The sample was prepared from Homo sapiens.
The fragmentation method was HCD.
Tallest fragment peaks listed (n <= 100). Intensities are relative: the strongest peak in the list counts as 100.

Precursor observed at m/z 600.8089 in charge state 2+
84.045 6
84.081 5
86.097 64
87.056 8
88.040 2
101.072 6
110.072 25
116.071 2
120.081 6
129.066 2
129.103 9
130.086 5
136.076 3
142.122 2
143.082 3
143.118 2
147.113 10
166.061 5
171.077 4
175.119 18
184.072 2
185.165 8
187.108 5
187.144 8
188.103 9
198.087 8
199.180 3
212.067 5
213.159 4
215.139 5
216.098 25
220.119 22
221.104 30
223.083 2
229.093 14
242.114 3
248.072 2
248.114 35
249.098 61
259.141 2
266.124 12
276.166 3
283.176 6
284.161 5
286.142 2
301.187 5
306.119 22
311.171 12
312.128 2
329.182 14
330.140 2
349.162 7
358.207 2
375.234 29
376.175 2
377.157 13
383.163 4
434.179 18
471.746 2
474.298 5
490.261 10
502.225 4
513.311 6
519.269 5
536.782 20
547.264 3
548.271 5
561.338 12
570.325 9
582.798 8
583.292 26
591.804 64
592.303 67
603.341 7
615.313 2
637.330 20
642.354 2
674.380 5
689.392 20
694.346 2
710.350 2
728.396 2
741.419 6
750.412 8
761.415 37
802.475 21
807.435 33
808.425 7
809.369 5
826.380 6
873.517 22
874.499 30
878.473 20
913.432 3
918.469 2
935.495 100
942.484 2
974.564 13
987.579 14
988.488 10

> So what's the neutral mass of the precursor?
The value is 1199.603 Da, the product of (m/z − 1.00728) and 2.

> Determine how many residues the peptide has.
Its length is 11 residues.

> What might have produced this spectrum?
QHGAGLFDVTR (99%)

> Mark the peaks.
175.119 -> y1 | 276.166 -> y2 | 375.234 -> y3 | 490.261 -> y4 | 637.330 -> y5 | 750.412 -> y6 | 807.435 -> y7 | 878.473 -> y8 | 935.495 -> y9 | 536.782 -> y10²⁺ | 266.124 -> b2 | 826.380 -> b8 | 259.141 -> y2-NH3 | 358.207 -> y3-NH3 | 918.469 -> y9-NH3 | 248.114 -> b2-H2O | 249.098 -> b2-NH3 | 306.119 -> b3-NH3 | 376.175 -> b4-H2O | 377.157 -> b4-NH3 | 434.179 -> b5-NH3 | 547.264 -> b6-NH3 | 101.072 -> a1 | 591.804 -> prec-H2O²⁺ | 129.066 -> int GA | 84.045 -> Q-NH3 immonium | 86.097 -> L/I immonium | 88.040 -> D immonium | 110.072 -> H immonium | 120.081 -> F immonium | 592.303 -> prec-H2O²⁺ M+1

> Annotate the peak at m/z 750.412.
The identity of the m/z 750.412 peak is y6: the last 6 residues (LFDVTR), charge 1+.

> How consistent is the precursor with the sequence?
Theory gives m/z 600.8096; the error is then -1.2 ppm.

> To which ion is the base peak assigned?
The signal at m/z 935.495 corresponds to y9, namely the last 9 residues (GAGLFDVTR), charge 1+.